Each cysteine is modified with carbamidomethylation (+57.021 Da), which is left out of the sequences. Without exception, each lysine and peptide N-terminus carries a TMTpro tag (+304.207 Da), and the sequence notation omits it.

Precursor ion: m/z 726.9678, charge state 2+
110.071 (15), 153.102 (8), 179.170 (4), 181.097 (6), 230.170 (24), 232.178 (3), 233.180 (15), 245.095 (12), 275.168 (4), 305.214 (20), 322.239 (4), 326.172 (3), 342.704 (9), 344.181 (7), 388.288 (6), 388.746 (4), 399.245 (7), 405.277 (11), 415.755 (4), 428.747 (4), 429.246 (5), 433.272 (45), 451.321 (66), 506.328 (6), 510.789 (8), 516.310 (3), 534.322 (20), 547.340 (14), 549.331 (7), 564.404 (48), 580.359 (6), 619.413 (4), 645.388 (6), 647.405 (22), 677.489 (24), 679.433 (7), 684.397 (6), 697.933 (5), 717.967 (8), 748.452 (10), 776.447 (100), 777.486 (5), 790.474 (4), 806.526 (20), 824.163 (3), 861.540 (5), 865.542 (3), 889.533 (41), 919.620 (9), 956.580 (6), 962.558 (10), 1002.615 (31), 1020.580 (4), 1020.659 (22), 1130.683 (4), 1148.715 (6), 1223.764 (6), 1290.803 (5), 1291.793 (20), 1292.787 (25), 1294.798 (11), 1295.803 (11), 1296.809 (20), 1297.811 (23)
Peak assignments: 451.321 -> y1+, 564.404 -> y2+, 677.489 -> y3+, 806.526 -> y4+, 919.620 -> y5+, 1020.659 -> y6+, 433.272 -> b1+, 534.322 -> b2+, 647.405 -> b3+, 776.447 -> b4+, 889.533 -> b5+, 1002.615 -> b6+, 516.310 -> b2-H2O+, 405.277 -> a1+, 506.328 -> a2+, 619.413 -> a3+, 748.452 -> a4+, 861.540 -> a5+, 717.967 -> precursor-H2O++, 326.172 -> int. TLE-H2O, 344.181 -> int. TLE, 305.214 -> whole tag
Peptide: QTLEILK 95%
Precursor error: +0.1 ppm
Explained intensity: 59%
Bond coverage: 6 of 6

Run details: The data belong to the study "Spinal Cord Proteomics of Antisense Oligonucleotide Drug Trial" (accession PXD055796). The sample was sourced from Homo sapiens. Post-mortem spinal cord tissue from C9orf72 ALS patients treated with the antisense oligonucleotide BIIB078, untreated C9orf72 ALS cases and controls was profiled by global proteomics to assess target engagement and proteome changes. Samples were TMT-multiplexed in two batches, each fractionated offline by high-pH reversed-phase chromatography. Protease used: trypsin. Fragmentation: HCD; instrument: Orbitrap Astral.